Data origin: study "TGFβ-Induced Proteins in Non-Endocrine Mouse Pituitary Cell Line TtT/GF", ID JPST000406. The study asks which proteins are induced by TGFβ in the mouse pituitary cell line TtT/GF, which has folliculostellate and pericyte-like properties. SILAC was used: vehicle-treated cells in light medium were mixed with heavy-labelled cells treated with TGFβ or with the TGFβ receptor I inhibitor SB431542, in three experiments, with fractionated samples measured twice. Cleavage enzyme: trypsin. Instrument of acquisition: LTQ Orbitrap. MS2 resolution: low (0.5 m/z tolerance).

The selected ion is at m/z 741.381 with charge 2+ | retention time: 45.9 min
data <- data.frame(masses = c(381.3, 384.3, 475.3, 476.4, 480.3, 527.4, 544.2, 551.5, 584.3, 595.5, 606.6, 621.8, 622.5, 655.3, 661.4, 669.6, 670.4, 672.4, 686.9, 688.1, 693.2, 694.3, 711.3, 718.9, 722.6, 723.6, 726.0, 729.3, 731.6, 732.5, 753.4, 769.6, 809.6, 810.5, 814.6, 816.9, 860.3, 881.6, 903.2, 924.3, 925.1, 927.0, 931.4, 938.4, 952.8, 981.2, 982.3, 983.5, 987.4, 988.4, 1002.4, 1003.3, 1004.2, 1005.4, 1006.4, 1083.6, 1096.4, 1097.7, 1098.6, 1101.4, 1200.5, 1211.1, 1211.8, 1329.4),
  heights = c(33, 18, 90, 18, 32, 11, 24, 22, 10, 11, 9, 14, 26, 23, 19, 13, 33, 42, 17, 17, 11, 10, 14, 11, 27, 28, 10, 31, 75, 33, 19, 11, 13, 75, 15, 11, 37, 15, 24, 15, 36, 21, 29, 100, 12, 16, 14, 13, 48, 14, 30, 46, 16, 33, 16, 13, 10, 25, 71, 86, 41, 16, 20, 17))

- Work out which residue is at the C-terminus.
  Lysine, written K.

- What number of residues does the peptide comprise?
  Length: 15 residues.

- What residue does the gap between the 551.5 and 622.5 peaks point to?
  The spacing of 71.0 matches alanine (A), whose residue mass is 71.0.

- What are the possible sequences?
  AAQLC(cam)GAGMAAVVEK(+6)
Certainty: firm, 99%

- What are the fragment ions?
  381.3 (y3), 384.3 (b4), 480.3 (y4), 544.2 (b5), 551.5 (y5), 584.3 (b6-NH3), 606.6 (y12 2+), 622.5 (y6), 655.3 (b7-NH3), 670.4 (y13 2+), 672.4 (b7), 711.3 (b8-H2O), 729.3 (b8), 753.4 (y7), 810.5 (y8), 860.3 (b9), 881.6 (y9), 931.4 (b10), 938.4 (y10), 1002.4 (b11), 1083.6 (b12-H2O), 1098.6 (y11), 1101.4 (b12), 1200.5 (b13), 1211.8 (y12), 1329.4 (b14)

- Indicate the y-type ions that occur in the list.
  y3, y4, y5, y6, y7, y8, y9, y10, y11, y12 and y13.